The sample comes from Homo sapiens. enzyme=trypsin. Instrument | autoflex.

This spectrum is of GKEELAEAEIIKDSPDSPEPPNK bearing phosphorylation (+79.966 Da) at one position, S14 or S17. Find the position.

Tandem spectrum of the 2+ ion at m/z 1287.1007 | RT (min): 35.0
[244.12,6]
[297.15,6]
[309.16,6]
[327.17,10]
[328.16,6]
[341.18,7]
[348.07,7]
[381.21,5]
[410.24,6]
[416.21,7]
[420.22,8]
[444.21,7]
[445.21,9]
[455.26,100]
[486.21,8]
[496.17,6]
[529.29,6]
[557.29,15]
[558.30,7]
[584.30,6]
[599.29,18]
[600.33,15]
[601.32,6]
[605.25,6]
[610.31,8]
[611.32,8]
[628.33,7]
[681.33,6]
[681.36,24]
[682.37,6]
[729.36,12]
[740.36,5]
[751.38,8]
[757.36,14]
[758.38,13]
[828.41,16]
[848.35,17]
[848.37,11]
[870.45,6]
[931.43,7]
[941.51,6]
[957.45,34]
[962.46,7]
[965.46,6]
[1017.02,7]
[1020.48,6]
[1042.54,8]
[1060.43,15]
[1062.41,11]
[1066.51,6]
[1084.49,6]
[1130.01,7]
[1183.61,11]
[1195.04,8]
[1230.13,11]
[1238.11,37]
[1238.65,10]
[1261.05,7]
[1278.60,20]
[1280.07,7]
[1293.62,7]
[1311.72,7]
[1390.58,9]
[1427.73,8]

What is seen for y7 at 848.35 and y9 at 1060.43 fits S17 and does not fit S14. Localized to S17: GKEELAEAEIIKDSPDS(ph)PEPPNK.

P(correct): 98%
Fragment assignments: 455.26 -> y4, 584.30 -> y5, 681.36 -> y6, 848.35 -> y7, 1060.43 -> y9, 1390.58 -> y12, 1130.01 -> y20^2+, 444.21 -> b4, 557.29 -> b5, 628.33 -> b6, 757.36 -> b7, 828.41 -> b8, 957.45 -> b9, 1183.61 -> b11, 1311.72 -> b12, 341.18 -> y3-17, 962.46 -> y9-98, 297.15 -> b3-18, 610.31 -> b6-18, 740.36 -> b7-17, 600.33 -> a6, 1238.11 -> precursor-98^2+, 1278.60 -> precursor-17^2+, 309.16 -> PPN internal